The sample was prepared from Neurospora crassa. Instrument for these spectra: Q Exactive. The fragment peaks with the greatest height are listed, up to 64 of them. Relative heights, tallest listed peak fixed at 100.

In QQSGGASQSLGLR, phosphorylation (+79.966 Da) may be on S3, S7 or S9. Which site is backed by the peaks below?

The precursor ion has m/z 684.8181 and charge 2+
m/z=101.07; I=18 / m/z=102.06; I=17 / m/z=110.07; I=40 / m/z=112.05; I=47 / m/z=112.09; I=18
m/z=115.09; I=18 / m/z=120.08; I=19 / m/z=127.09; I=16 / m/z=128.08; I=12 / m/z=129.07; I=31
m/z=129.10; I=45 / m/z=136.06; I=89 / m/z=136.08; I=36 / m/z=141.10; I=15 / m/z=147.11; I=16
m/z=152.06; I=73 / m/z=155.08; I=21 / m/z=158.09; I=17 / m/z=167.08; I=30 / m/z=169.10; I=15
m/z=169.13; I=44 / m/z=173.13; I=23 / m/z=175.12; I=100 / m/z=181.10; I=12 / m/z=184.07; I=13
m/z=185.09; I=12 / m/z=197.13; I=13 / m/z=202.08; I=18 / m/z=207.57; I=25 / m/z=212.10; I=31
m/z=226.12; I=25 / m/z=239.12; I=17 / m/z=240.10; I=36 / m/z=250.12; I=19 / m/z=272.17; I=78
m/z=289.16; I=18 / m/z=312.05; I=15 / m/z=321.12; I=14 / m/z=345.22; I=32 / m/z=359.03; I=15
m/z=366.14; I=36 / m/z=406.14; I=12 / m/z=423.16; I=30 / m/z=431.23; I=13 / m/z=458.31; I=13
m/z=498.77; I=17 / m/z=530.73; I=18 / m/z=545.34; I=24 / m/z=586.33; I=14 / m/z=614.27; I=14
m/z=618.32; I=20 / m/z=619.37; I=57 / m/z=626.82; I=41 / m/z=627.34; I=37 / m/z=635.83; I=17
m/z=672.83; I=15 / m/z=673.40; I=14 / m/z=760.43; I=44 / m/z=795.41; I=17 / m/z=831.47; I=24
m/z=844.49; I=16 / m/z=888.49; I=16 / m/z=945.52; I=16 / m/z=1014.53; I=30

Answer: S3 (QQS[+79.9663]GGASQSLGLR). With the modification on S3 there is a fit to y7 at 760.43, y8 at 831.47 and y9 at 888.49; with it on S7 there is not. Agreement with y5 at 545.34, y7 at 760.43 and y8 at 831.47 is found for S3 but not for S9.

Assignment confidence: 0.99
Peak labels:
  101.07 a1
  112.09 imm. R-17
  158.09 y1-17
  175.12 y1
  239.12 b2-18
  240.10 b2-17
  345.22 y3
  458.31 y4
  545.34 y5
  635.83 p-98(2+)
  673.40 y6
  760.43 y7
  831.47 y8
  888.49 y9
  945.52 y10
  1014.53 y11-98